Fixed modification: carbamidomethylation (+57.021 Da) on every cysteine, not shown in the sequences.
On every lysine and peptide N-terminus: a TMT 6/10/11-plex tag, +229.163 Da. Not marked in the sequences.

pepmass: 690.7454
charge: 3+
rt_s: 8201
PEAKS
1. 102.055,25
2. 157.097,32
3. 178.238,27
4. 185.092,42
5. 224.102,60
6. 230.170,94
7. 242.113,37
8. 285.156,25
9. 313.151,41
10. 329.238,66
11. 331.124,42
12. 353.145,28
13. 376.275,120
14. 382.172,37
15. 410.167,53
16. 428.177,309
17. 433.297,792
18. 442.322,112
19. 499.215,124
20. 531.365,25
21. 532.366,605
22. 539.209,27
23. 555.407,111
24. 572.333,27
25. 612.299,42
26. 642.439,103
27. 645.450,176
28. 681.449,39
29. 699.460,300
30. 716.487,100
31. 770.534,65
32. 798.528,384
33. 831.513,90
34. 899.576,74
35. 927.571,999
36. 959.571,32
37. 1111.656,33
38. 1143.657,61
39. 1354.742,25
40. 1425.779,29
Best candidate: VLLSGVEPSGADALVGK
ID confidence: 99%
Elemental formula: C87[13C]8H162N20[15N]2O28; Calculated mass: 2069.2138 Da; Mass error: +0.3 ppm; Matched intensity: 95%; Bond coverage: 14 of 16; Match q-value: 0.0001; From protein: Complement C3 (C3, A0ABI8ASK7); Protein positions: 306-322; Organism: Felis catus; Measured neutral mass: 2069.214 Da
Annotation:
927.57,b7
433.30,y2
532.37,y3
798.53,b6
428.18,internal PSGAD
699.46,b5
645.45,y4
499.22,internal PSGADA
376.28,y1
442.32,b2
555.41,b3
642.44,b4
716.49,y5
230.17,whole tag
831.51,y6
899.58,a7
329.24,b1
770.53,a6
1143.66,y10
224.10,internal PSG-18
331.12,internal SGAD
185.09,internal PS
313.15,internal PSGA
681.45,b5-18
242.11,internal PSG
1111.66,b9
959.57,y8
157.10,internal GV
1425.78,b13
572.33,y10^2
1354.74,b12
102.06,imm E

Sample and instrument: The biological material was derived from Felis catus. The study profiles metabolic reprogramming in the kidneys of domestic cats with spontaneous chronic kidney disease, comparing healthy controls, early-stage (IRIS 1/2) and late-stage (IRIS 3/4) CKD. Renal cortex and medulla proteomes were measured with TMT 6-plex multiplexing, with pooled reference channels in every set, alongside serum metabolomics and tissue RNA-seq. Conditions of this sample: material: kidney medulla. The sample was digested using trypsin. Instrument | Orbitrap Fusion Lumos.